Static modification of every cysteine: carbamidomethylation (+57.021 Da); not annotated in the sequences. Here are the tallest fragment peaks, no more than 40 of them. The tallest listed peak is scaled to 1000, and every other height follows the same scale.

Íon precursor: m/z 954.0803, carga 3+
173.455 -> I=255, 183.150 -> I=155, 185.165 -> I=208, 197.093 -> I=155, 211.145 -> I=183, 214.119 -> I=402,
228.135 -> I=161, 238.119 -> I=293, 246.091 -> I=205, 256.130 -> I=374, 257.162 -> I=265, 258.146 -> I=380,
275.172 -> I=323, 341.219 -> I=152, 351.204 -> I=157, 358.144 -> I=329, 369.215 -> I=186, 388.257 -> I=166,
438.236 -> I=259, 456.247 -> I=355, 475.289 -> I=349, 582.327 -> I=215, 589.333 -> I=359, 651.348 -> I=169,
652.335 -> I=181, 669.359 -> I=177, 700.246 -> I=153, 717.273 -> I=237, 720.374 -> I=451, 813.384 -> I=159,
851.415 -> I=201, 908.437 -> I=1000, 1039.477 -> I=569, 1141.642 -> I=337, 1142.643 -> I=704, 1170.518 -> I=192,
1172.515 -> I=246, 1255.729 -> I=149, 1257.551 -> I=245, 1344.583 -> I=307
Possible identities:
1. VNPGTLSPMEMNNMSSMMGMMNSIQK, 99%
Modified residues: none | Mass error: -1.2 ppm | Order taken from the database: V1-N2, P3-L6, P8-M14, Q25-K26
Ions assigned:
* 275.172 = y2
* 388.257 = y3
* 475.289 = y4
* 589.333 = y5
* 720.374 = y6
* 851.415 = y7
* 908.437 = y8
* 1039.477 = y9
* 1170.518 = y10
* 1257.551 = y11
* 1344.583 = y12
* 214.119 = b2
* 582.327 = b6
* 669.359 = b7
* 257.162 = y2-H2O
* 258.146 = y2-NH3
* 197.093 = b2-NH3
* 651.348 = b7-H2O
* 652.335 = b7-NH3
* 238.119 = internal PGT-H2O
* 246.091 = internal MN
* 256.130 = internal PGT
* 358.144 = internal PME
* 369.215 = internal PGTL
* 456.247 = internal PGTLS
* 717.273 = internal PMEMNN

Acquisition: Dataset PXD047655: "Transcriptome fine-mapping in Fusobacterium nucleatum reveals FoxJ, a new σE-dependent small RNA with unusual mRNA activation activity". The analysed material came from Fusobacterium nucleatum subsp. nucleatum ATCC 23726. The sample: strain: ATCC 23726; material: cells; genome: NZ_CP028109.1. The digestion used trypsin. Fragmentation: HCD; instrument: Orbitrap Fusion.